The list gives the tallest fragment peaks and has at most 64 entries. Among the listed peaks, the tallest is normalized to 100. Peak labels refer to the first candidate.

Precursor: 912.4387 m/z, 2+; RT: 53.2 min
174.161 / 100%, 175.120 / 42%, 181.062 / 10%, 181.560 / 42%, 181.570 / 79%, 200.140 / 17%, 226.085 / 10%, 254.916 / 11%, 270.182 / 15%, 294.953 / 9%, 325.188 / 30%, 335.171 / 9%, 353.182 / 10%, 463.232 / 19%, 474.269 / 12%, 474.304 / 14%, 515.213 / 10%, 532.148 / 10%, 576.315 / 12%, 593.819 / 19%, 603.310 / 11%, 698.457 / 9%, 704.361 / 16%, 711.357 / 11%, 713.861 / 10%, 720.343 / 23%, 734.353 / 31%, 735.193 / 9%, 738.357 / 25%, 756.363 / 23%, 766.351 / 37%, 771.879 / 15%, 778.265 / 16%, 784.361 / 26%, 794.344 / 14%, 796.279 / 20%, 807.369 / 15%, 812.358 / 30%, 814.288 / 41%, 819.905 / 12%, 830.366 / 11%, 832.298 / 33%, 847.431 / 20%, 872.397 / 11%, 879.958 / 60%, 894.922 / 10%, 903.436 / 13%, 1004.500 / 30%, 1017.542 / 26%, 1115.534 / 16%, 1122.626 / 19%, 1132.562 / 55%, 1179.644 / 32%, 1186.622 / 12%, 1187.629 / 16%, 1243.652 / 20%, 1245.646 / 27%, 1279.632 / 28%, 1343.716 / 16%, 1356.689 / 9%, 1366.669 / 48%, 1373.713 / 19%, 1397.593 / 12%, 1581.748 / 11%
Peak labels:
- y1, 175.120
- b2-NH3, 226.085
- y3, 474.269
- y4, 603.310
- y5, 734.353
- y6, 847.431
- prec-H2O++, 903.436
- y7, 1017.542
- y8-NH3, 1115.534
- y8, 1132.562
- y9, 1279.632
- y10, 1366.669
- y12, 1581.748
What it could be:
* QNSQSFDK(ac)LMEK(ac)ER (0.90)
Modified residues: acetylation on K8 and acetylation on K12
Elemental formula: C76H122N22O28S
Monoisotopic mass: 1822.8520 Da
Matched intensity: 23%
Cleavages seen: 10 of 13
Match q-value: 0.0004
Observed mass: 1822.863 Da
Stretches of unproven order: Q1-N2, S3-Q4, K12-E13

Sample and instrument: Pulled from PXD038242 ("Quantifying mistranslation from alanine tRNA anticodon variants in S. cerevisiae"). Sampled organism(s): Saccharomyces cerevisiae. Experimental condition: material: cells; medium: medium lacking leucine and uracil. The protease used was trypsin. Precursors were fragmented using HCD; instrument: Orbitrap Eclipse.